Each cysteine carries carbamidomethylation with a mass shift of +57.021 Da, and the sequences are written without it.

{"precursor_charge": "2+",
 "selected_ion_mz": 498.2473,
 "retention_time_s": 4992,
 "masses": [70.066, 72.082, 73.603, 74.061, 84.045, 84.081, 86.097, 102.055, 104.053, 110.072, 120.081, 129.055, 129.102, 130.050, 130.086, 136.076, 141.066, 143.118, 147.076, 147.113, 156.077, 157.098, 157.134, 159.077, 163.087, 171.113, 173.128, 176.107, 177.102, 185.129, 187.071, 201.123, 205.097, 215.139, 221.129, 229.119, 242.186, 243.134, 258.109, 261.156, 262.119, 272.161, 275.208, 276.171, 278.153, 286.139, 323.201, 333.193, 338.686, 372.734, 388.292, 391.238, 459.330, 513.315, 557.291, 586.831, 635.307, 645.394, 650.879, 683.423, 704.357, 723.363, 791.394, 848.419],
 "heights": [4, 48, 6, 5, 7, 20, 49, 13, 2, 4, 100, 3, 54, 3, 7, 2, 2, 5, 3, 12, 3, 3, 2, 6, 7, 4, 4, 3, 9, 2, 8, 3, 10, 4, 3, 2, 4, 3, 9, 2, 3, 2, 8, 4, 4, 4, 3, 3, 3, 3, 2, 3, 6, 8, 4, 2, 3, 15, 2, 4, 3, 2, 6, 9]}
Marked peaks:
m/z 72.082: imm. V
m/z 84.045: imm. E-H2O
m/z 84.081: imm. K-NH3
m/z 86.097: imm. L/I
m/z 102.055: imm. E
m/z 104.053: imm. M
m/z 120.081: imm. F
m/z 129.102: y1-H2O
m/z 130.086: y1-NH3
m/z 147.113: y1
m/z 157.098: internal GV
m/z 177.102: a2
m/z 201.123: internal VE-CO
m/z 205.097: b2
m/z 229.119: internal VE
m/z 262.119: b3
m/z 278.153: y2
m/z 286.139: internal GVE
m/z 391.238: y3
m/z 635.307: y5
m/z 791.394: y7
m/z 848.419: y8
Possible identities:
  FGGVEDLMK - probable, 90%
Share of listed intensity explained: 68%
Cleavages seen: 7 of 8
Specificity: one end was not made by the enzyme
Stretches of unproven order: E5-D6

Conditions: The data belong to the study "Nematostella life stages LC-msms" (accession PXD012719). The sample was obtained from Nematostella vectensis. Peptides were generated by digestion with trypsin. Acquisition: HCD on Q Exactive.